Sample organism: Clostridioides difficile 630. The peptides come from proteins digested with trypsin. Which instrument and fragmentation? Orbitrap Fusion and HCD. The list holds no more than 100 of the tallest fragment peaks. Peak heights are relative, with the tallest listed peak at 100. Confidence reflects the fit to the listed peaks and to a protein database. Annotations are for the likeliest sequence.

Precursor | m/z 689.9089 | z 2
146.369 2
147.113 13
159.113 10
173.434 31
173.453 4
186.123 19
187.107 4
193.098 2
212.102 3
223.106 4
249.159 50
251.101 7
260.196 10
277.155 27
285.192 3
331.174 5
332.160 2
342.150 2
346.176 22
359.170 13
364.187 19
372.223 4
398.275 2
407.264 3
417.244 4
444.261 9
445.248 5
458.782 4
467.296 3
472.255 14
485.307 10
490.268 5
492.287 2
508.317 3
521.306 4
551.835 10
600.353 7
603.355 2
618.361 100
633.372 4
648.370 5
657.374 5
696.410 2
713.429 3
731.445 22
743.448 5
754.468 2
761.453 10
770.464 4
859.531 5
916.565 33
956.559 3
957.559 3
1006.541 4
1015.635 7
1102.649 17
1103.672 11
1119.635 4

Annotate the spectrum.
147.11 y1+ +K
260.20 y2+ +L
407.26 y3+ +F
521.31 y5+ +GG
618.36 y6+ +P
731.45 y7+ +I
859.53 y8+ +K
916.57 y9+ +G
458.78 y9++
1015.64 y10+ +V
508.32 y10++
1102.65 y11+ +S
551.84 y11++
633.37 y12++ +Y
277.16 b2+ +LY
364.19 b3+ +S
648.37 b6+ +VGK
761.45 b7+ +I
1119.64 b11+
346.18 b3-H2O+
445.25 b4-H2O+
743.45 b7-H2O+
372.22 b7-H2O++
249.16 a2+
159.11 SV-CO internal
186.12 GK internal
187.11 SV internal
212.10 PGG internal
223.11 YS-CO internal
251.10 YS internal
285.19 VGK internal
359.17 PGGF internal
398.28 VGKI internal
472.26 PGGFL internal

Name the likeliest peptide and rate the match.
1. LYSVGKIPGGFLK (0.99)

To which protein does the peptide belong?
Polyribonucleotide nucleotidyltransferase (pnp, Q18BI4), residues 67 to 79.